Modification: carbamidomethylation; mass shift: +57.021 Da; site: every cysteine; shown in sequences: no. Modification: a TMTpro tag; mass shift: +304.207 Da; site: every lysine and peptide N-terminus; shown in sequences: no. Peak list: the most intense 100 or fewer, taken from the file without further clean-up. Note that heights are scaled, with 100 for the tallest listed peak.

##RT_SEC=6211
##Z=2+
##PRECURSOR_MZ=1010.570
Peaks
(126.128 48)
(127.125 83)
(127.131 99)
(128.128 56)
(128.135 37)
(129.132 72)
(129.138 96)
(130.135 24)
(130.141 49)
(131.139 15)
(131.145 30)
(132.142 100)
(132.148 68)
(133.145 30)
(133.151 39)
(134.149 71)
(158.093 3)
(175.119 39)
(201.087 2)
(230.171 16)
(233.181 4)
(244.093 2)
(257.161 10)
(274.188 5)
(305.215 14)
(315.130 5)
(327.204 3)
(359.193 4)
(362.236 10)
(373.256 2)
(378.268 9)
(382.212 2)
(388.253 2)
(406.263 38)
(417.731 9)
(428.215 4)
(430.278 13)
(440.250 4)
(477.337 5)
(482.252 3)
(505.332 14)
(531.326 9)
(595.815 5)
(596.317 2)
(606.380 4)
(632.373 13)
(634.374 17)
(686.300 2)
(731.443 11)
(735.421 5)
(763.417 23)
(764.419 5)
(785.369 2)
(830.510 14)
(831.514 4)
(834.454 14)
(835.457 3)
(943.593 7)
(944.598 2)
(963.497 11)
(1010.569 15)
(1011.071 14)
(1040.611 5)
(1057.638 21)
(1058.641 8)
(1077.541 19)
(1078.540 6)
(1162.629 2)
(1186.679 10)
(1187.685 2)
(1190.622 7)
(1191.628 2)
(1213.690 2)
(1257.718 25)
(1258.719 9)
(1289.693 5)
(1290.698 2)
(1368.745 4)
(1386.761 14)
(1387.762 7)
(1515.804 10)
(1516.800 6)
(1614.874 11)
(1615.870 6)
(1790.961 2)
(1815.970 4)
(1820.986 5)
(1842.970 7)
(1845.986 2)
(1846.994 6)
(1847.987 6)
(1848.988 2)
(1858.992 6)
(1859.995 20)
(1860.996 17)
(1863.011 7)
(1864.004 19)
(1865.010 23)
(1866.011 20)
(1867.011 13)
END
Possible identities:
#1 TVEEAENIVVTTGVVR (secure, 99%)
Formula: C81[13C]7H151N21[15N]2O30
Theoretical neutral mass: 2019.1173 Da
Protein match: Gamma-synuclein (Sncg, Q63544)
Position in protein: 81-96
Precursor neutral mass: 2019.125 Da
Marked peaks:
m/z 126.128: reporter ion
m/z 127.125: reporter ion
m/z 127.131: reporter ion
m/z 128.128: reporter ion
m/z 128.135: reporter ion
m/z 129.132: reporter ion
m/z 129.138: reporter ion
m/z 130.135: reporter ion
m/z 130.141: reporter ion
m/z 131.139: reporter ion
m/z 131.145: reporter ion
m/z 132.142: reporter ion
m/z 132.148: reporter ion
m/z 133.145: reporter ion
m/z 133.151: reporter ion
m/z 134.149: reporter ion
m/z 158.093: y1-NH3
m/z 175.119: y1
m/z 201.087: int EA
m/z 244.093: int EN
m/z 257.161: y2-NH3
m/z 274.188: y2
m/z 305.215: tag ion
m/z 315.130: int AEN
m/z 327.204: int NIV
m/z 359.193: int VTTG
m/z 373.256: y3
m/z 378.268: a1
m/z 406.263: b1
m/z 428.215: int AENI
m/z 430.278: y4
m/z 477.337: a2
m/z 505.332: b2
m/z 531.326: y5
m/z 606.380: a3
m/z 632.373: y6
m/z 634.374: b3
m/z 731.443: y7
m/z 735.421: a4
m/z 763.417: b4
m/z 764.419: b4 13C
m/z 830.510: y8
m/z 831.514: y8 13C
m/z 834.454: b5
m/z 835.457: b5 13C
m/z 943.593: y9
m/z 944.598: y9 13C
m/z 963.497: b6
m/z 1010.569: prec(2+)
m/z 1011.071: prec(2+) 13C
m/z 1040.611: y10-NH3
m/z 1057.638: y10
m/z 1058.641: y10 13C
m/z 1077.541: b7
m/z 1078.540: b7 13C
m/z 1162.629: a8
m/z 1186.679: y11
m/z 1187.685: y11 13C
m/z 1190.622: b8
m/z 1191.628: b8 13C
m/z 1257.718: y12
m/z 1258.719: y12 13C
m/z 1289.693: b9
m/z 1290.698: b9 13C
m/z 1368.745: y13-H2O
m/z 1386.761: y13
m/z 1387.762: y13 13C
m/z 1515.804: y14
m/z 1516.800: y14 13C
m/z 1614.874: y15
m/z 1615.870: y15 13C

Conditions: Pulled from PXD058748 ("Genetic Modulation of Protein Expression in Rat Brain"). Sample organism: Rattus norvegicus. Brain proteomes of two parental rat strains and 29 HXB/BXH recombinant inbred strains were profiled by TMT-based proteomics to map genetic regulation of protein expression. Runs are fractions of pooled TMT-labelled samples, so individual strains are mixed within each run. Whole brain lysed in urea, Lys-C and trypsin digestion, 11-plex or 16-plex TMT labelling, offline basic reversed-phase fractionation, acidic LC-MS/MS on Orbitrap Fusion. Proteins were proteolysed with trypsin. How were the spectra acquired? On Orbitrap Fusion, using HCD.